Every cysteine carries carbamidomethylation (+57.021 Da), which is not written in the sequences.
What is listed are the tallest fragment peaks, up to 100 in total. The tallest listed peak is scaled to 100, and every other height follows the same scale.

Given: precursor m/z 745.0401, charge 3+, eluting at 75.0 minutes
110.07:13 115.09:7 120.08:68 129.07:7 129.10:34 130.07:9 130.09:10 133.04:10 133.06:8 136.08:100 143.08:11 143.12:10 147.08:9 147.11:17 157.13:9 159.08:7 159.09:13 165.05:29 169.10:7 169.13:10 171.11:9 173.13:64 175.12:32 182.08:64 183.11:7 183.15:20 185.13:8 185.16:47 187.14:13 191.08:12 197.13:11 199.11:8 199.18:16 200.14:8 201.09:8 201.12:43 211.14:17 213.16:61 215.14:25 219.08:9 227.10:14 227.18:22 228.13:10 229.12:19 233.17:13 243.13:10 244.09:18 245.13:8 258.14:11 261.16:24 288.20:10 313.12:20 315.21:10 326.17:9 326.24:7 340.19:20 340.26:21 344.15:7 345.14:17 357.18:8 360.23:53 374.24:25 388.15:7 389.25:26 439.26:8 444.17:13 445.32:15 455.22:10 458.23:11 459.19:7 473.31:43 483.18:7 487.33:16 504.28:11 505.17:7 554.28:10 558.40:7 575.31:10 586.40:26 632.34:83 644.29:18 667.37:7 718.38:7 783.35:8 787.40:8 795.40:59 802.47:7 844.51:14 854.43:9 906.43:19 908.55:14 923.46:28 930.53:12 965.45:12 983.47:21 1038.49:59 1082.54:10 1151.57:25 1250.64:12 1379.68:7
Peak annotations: 175.12: y1, 288.20: y2, 389.25: y3, 504.28: y4, 575.31: y5, 632.34: y6, 795.40: y7, 923.46: y8, 1038.49: y9, 1151.57: y10, 1250.64: y11, 1379.68: y12, 201.12: b2, 258.14: b3, 644.29: b7, 854.43: b9, 983.47: b10, 1082.54: b11, 906.43: y8-NH3, 183.11: b2-H2O, 965.45: b10-H2O, 173.13: a2, 244.09: int GAD, 326.17: int DPL, 340.19: int PLE, 345.14: int GADT, 357.18: int IDQ, 439.26: int PLEV, 455.22: int DPLE, 667.37: int PLEVID, 136.08: immonium Y
Candidate sequences:
1. SLGN(+0.98)GVDPLEVIDQYGADTLR (95%)
Elemental formula: C96H153N25O36; Monoisotopic mass: 2232.0910 Da; Precursor mass error: +3.3 ppm; Share of listed intensity explained: 41%; Measured neutral mass: 2232.098 Da; Order not shown by the fragments: S1-L2, N4-D7, P8-L9

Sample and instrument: Cleavage enzyme: trypsin. Precursors were fragmented using HCD; instrument: Orbitrap Exploris 480.